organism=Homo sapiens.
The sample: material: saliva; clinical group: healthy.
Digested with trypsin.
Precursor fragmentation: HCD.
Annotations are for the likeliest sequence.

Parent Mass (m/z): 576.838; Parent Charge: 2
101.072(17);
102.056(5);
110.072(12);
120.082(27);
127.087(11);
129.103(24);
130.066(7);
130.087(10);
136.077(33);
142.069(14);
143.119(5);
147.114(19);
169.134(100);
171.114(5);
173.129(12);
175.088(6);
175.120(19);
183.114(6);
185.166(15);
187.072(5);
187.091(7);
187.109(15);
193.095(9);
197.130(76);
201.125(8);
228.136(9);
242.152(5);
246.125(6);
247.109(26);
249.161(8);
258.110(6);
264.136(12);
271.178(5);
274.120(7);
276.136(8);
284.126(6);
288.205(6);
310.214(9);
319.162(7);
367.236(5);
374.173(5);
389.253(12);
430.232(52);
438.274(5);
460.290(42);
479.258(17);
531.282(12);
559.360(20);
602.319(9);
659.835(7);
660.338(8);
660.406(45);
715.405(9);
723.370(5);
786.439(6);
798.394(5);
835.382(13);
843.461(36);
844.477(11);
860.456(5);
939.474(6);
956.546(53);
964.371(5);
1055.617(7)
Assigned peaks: 147.114 y1 +K, 430.232 y4 +PGE, 531.282 y5 +T, 602.319 y6 +A, 715.405 y7 +L, 786.439 y8 +A, 843.461 y9 +G, 956.546 y10 +L, 1055.617 y11 +V, 197.130 b2 +PV, 310.214 b3 +L, 367.236 b4 +G, 438.274 b5 +A, 129.103 y1-H2O, 130.087 y1-NH3, 169.134 a2, 143.119 int. LG-CO, 171.114 int. LG, 187.072 int. GE, 242.152 int. LGA, 284.126 int. PGE, 102.056 imm(E)
ID: PVLGALATPGEK
Match probability: 99%
Not ruled out: nothing close
Mods: none
Molecular formula: C52H89N13O16
Cleavages seen: 9 of 11
Taxon: Homo sapiens